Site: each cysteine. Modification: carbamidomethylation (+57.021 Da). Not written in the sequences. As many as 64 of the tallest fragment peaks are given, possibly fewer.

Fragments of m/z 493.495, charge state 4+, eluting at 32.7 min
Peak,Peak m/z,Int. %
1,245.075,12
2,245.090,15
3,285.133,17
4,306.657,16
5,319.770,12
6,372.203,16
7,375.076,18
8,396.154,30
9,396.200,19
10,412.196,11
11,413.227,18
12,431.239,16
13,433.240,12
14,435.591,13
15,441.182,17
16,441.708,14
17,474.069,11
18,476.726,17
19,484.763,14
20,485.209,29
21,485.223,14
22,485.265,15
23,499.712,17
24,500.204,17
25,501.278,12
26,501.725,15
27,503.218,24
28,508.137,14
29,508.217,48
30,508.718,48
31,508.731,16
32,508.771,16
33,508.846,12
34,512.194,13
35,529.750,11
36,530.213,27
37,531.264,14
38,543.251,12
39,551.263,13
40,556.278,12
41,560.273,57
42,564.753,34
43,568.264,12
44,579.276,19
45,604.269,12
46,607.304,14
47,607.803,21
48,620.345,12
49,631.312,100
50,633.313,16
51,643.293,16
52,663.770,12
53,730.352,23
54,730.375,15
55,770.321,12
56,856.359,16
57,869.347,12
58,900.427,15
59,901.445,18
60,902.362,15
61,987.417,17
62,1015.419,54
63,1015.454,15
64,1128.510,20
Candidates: {"(+42.01)-ADEKDREEIIVAEFHK": "strong"}
Modified residues: acetylation on the N-terminus | Elemental formula: C86H135N23O30 | Calculated monoisotopic mass: 1969.9745 Da | Intensity explained: 40% | Cleavages seen: 6 of 15 | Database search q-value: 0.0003
Ion assignments:
631.312: y(5)
560.273: y(4)
1015.419: b(8)
508.718: b(8)++ 13C
508.217: b(8)++
564.753: b(9)++
485.209: int. AEFH
530.213: int. DREE
1128.510: b(9)
413.227: y(7)-H2O++
499.712: b(8)-NH3++
431.239: y(3)
730.375: y(6)
543.251: y(4)-NH3
869.347: b(7)-NH3

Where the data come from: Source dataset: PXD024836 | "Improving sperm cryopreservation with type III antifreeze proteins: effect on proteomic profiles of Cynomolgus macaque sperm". Conditions of this sample: organism: Macaca fascicularis; material: sperm. Protease for the digest: trypsin. The mass spectrometer used for acquisition was timsTOF Pro.